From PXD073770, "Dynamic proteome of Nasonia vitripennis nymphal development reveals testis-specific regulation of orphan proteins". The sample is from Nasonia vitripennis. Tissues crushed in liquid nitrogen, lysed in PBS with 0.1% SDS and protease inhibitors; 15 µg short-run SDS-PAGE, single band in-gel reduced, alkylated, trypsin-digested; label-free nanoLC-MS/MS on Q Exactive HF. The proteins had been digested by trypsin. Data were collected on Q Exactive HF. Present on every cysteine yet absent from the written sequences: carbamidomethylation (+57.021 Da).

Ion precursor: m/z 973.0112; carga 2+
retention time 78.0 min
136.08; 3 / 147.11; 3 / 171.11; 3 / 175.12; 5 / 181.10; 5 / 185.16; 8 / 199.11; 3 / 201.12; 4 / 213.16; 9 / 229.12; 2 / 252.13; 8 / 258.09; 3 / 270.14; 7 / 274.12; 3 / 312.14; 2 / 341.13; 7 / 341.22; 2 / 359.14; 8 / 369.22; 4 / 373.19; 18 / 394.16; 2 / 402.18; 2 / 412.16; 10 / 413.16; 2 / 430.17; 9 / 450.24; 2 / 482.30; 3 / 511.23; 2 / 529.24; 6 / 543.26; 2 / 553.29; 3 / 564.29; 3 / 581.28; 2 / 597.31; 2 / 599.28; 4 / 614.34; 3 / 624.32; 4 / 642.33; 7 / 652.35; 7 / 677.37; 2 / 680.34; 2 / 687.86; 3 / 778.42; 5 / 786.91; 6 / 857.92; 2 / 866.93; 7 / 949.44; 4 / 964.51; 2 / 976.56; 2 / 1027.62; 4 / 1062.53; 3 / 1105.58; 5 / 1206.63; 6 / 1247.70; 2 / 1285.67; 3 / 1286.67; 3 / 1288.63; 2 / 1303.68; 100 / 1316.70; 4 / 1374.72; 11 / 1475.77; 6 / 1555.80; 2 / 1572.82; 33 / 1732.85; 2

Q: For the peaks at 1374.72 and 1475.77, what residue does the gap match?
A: A residue mass of 101.05, that of threonine (T), matches the observed gap of 101.05.

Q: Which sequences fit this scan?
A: VICPTAPTMPVTLNAGFR
P(correct): 90%

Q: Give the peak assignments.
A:
171.11  PT-CO internal
175.12  y1
181.10  PT-H2O internal
185.16  a2
199.11  PT internal
201.12  VT internal
213.16  b2
252.13  PTA-H2O internal
270.14  PTA internal
274.12  IC internal
341.13  CPT-H2O internal
359.14  CPT internal
373.19  b3
430.17  CPTA internal
564.29  y5
599.28  PTAPTM internal
614.34  a6
624.32  b6-H2O
642.33  b6
652.35  y12²⁺
677.37  y6
687.86  y13²⁺
778.42  y7
786.91  y15²⁺
857.92  y16-H2O²⁺
866.93  y16²⁺
1105.58  y10
1206.63  y11
1285.67  y12-H2O
1286.67  y12-NH3
1303.68  y12
1374.72  y13
1475.77  y14
1555.80  y15-NH3
1572.82  y15
1732.85  y16

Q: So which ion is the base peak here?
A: m/z 1303.68 is due to y12, that is, the last 12 residues (PTMPVTLNAGFR), charge 1+.

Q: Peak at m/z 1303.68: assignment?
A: m/z: 1303.68 | Ion: y12 | Description: the last 12 residues (PTMPVTLNAGFR), charge 1+

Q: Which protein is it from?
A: palmitoyl-protein hydrolase (A0A7M7G4V1), residues 57 to 74.

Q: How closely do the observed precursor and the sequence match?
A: The expected m/z is 973.0053, making the error +6.0 ppm.